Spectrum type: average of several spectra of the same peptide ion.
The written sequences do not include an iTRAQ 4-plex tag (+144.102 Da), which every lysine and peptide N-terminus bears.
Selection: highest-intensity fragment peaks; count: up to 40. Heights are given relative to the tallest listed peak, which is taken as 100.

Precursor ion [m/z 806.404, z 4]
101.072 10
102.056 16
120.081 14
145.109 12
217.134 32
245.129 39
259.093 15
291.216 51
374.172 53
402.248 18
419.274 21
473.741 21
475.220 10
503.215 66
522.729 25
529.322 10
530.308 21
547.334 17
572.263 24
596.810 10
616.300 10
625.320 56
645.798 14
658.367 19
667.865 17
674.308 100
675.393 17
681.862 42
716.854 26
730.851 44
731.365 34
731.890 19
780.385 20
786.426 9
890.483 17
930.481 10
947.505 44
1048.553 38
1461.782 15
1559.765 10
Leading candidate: S(ph)ESKEDVFGLVPFEEITGSQQQQK 50% / SES(ph)KEDVFGLVPFEEITGSQQQQK 50%
Same sequence; the site is what is uncertain.
Peak identities for the leading candidate: 674.308 b9^2+, 503.215 PFEE internal, 625.320 b9-H3PO4^2+, 374.172 PFE internal, 291.216 y1, 947.505 y7, 730.851 b10^2+, 681.862 b10-H3PO4^2+, 245.129 PF internal, 1048.553 y8, 731.365 b10^2+ 13C, 217.134 PF-CO internal, 522.729 b6^2+, 572.263 b7^2+, 419.274 y2, 530.308 y3-NH3, 473.741 b6-H3PO4^2+, 780.385 b11^2+, 658.367 y4-NH3, 402.248 y2-NH3, 675.393 y4, 547.334 y3, 890.483 y6, 102.056 Imm-E, 259.093 EE internal, 1461.782 b11-H3PO4, 645.798 b8^2+, 120.081 Imm-F, 145.109 whole tag, 1559.765 b11, 930.481 y7-NH3, 596.810 b8-H3PO4^2+, 529.322 y3-H2O, 616.300 PFEEI internal, 101.072 Imm-Q, 786.426 y5-NH3

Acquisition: Sample source (organism): Mus musculus. Fragmentation: HCD.